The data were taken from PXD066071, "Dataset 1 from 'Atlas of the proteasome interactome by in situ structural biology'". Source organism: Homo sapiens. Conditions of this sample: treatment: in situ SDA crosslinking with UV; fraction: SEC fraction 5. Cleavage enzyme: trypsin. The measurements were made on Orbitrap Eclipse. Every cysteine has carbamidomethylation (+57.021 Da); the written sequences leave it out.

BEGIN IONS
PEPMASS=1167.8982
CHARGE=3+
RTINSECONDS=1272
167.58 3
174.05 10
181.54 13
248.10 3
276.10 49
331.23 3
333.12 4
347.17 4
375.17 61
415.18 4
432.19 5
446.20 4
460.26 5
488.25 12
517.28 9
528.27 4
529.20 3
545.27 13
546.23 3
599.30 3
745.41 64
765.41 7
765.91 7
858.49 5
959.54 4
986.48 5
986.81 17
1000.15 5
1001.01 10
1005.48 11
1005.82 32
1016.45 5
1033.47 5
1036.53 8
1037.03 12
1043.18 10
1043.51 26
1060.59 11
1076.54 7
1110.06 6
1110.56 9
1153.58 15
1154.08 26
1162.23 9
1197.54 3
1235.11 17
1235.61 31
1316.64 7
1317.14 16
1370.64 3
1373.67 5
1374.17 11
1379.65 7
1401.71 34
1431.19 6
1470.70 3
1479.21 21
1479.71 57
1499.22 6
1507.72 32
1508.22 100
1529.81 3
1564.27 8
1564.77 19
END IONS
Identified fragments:
248.10: a2
276.10: b2
331.23: y3
347.17: a3
375.17: b3
415.18: int. PSTE
460.26: a4
488.25: b4
517.28: a5
528.27: int. PSTEL
545.27: b5
599.30: int. PSTELA
745.41: y7
765.41: y14++
765.91: y14++ isotope
858.49: y8
959.54: y9
1001.01: y18++
1005.48: a9
1016.45: b9-NH3
1033.47: b9
1036.53: y19++
1037.03: y19++ isotope
1043.18: y28+++
1043.51: y28+++ isotope
1060.59: y10
1110.06: y20++
1110.56: y20++ isotope
1153.58: y21++
1154.08: y21++ isotope
1162.23: prec-NH3+++
1235.11: y22++
1235.61: y22++ isotope
1316.64: y23++
1317.14: y23++ isotope
1370.64: b24-NH3++
1373.67: y24++
1374.17: y24++ isotope
1401.71: y13
1470.70: y26-NH3++
1479.21: y26++
1479.71: y26++ isotope
1499.22: y27-NH3++
1507.72: y27++
1508.22: y27++ isotope
1529.81: y14
1564.27: y28++
1564.77: y28++ isotope
Top hit: GW(diox)VLGPNNYYSFASQQQKPEDTTIPSTELAK
Reliability: fairly high, 90%
Precursor mass error: -0.2 ppm
Protein's organism: Homo sapiens
Measured neutral mass: 3500.673 Da
Stretches of unproven order: G1-W2, P6-N7, S14-Q17, P19-D21, P25-E28, L29-K31